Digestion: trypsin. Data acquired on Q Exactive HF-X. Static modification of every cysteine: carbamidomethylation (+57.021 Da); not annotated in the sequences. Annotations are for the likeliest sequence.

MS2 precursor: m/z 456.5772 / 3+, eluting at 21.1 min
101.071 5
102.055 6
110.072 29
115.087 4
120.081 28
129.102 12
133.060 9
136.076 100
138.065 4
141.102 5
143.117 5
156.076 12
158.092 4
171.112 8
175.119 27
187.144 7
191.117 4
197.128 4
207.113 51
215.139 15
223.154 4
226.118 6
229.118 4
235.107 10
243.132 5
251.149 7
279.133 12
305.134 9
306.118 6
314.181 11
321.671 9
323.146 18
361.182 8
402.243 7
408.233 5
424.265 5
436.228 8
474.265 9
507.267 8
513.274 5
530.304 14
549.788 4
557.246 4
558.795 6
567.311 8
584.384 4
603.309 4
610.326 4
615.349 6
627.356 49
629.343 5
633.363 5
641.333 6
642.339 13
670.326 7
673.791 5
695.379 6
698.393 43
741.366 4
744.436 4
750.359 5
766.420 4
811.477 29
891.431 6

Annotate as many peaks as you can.
175.119 is y1, 402.243 is y3, 530.304 is y4, 627.356 is y5, 314.181 is y5^2, 698.393 is y6, 811.477 is y7, 567.311 is y10^2, 235.107 is b2, 557.246 is b5, 670.326 is b6, 741.366 is b7, 158.092 is y1-NH3, 513.274 is y4-NH3, 610.326 is y5-NH3, 558.795 is y10-NH3^2, 207.113 is a2, 642.339 is a6, 223.154 is internal-HL-CO, 226.118 is internal-PQ, 251.149 is internal-HL, 323.146 is internal-ANH, 436.228 is internal-ANHL, 101.071 is Q immonium, 110.072 is H immonium, 136.076 is Y immonium

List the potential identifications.
#1 AYANHLAPQNIR (confident, 99%)

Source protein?
Uncharacterized oxidoreductase Rv2750 (Rv2750, P9WGS5, Mycobacterium tuberculosis), residues 183 to 194.

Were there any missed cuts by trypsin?
The peptide contains none.

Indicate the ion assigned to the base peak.
Ion Y immonium is the peak at m/z 136.076: the immonium ion of tyrosine.